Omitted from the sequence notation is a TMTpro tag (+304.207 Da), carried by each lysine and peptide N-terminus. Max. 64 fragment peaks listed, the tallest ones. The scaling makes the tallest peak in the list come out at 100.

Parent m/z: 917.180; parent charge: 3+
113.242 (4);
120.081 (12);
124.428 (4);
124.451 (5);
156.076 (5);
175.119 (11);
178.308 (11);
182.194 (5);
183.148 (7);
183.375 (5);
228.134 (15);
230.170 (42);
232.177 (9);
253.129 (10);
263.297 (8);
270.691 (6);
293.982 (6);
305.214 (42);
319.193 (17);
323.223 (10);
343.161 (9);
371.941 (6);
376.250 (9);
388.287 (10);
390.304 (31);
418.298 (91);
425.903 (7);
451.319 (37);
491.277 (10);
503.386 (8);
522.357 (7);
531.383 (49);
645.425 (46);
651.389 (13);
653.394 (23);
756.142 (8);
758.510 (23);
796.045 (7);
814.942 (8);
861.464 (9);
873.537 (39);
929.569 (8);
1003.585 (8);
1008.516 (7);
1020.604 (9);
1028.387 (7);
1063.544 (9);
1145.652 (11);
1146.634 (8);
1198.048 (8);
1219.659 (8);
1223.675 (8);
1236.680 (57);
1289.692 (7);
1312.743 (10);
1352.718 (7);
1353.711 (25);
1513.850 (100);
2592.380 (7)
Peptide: LINIDFTDPDESKW(ox)K [0.90]
Molecular formula: C107[13C]21H200N22[15N]6O37 | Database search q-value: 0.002 | Observed mass: 2748.518 Da | Order taken from the database: P9-D10, E11-K13
Peak identities:
113.242 (4) unassigned;
120.081 (12) imm F;
124.428 (4) unassigned;
124.451 (5) unassigned;
156.076 (5) unassigned;
175.119 (11) unassigned;
178.308 (11) unassigned;
182.194 (5) unassigned;
183.148 (7) unassigned;
183.375 (5) unassigned;
228.134 (15) int IN;
230.170 (42) unassigned;
232.177 (9) unassigned;
253.129 (10) unassigned;
263.297 (8) unassigned;
270.691 (6) unassigned;
293.982 (6) unassigned;
305.214 (42) intact tag;
319.193 (17) unassigned;
323.223 (10) unassigned;
343.161 (9) int NID;
371.941 (6) unassigned;
376.250 (9) unassigned;
388.287 (10) unassigned;
390.304 (31) a1+;
418.298 (91) b1+;
425.903 (7) unassigned;
451.319 (37) y1+;
491.277 (10) unassigned;
503.386 (8) a2+;
522.357 (7) unassigned;
531.383 (49) b2+;
645.425 (46) b3+;
651.389 (13) y5++;
653.394 (23) y2+;
756.142 (8) unassigned;
758.510 (23) b4+;
796.045 (7) unassigned;
814.942 (8) y8++;
861.464 (9) int PDESK;
873.537 (39) b5+;
929.569 (8) unassigned;
1003.585 (8) b6-NH3+;
1008.516 (7) unassigned;
1020.604 (9) b6+;
1028.387 (7) unassigned;
1063.544 (9) int PDESKW(ox);
1145.652 (11) unassigned;
1146.634 (8) unassigned;
1198.048 (8) unassigned;
1219.659 (8) b8-NH3+;
1223.675 (8) unassigned;
1236.680 (57) b8+;
1289.692 (7) unassigned;
1312.743 (10) unassigned;
1352.718 (7) unassigned;
1353.711 (25) unassigned;
1513.850 (100) y7+;
2592.380 (7) unassigned

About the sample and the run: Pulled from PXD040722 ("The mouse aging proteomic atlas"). Species: Mus musculus. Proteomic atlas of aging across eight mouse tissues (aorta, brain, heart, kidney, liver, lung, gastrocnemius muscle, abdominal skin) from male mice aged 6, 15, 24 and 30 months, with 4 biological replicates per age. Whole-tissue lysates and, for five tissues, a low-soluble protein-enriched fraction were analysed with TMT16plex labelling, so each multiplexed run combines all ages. The sample: strain: C57BL/6J; genotype: wild type; mixed in run: ages 6, 15, 24 and 30 months. Digestion of the proteins employed trypsin. Mass spectrometer used: Orbitrap Fusion Lumos.